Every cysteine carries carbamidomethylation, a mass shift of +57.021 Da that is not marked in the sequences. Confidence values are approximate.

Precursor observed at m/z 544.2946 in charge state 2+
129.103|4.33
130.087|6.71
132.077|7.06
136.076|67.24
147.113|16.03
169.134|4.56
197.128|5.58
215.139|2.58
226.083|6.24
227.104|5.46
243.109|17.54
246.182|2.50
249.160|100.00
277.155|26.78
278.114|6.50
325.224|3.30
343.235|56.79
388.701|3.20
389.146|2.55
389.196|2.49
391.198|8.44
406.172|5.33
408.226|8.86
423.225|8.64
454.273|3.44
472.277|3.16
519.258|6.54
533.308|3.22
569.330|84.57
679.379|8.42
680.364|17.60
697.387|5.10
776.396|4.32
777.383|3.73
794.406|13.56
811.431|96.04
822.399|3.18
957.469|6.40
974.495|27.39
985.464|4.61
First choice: LYNQPEPVK 99%
Mods: none | Chemical formula: C50H78N12O15 | Calculated monoisotopic mass: 1086.5710 Da | Precursor error: +3.4 ppm | Cleavages seen: 8 of 8 | Protein match: Interleukin-36 alpha (IL36A, Q9UHA7) | Protein positions: 95-103 | Measured neutral mass: 1086.575 Da
Fragment assignments: 129.103 is y1-H2O, 130.087 is y1-NH3, 136.076 is immonium Y, 147.113 is y1, 169.134 is PV-CO internal, 197.128 is PV internal, 227.104 is PE internal, 243.109 is NQ internal, 246.182 is y2, 249.160 is a2, 277.155 is b2, 278.114 is YN internal, 325.224 is y3-H2O, 343.235 is y3, 391.198 is b3, 406.172 is YNQ internal, 423.225 is PEPV internal, 472.277 is y4, 519.258 is b4, 569.330 is y5, 679.379 is y6-H2O, 680.364 is y6-NH3, 697.387 is y6, 794.406 is y7-NH3, 811.431 is y7, 957.469 is y8-NH3, 974.495 is y8

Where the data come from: The analysed material came from Homo sapiens. The fragmentation method was HCD.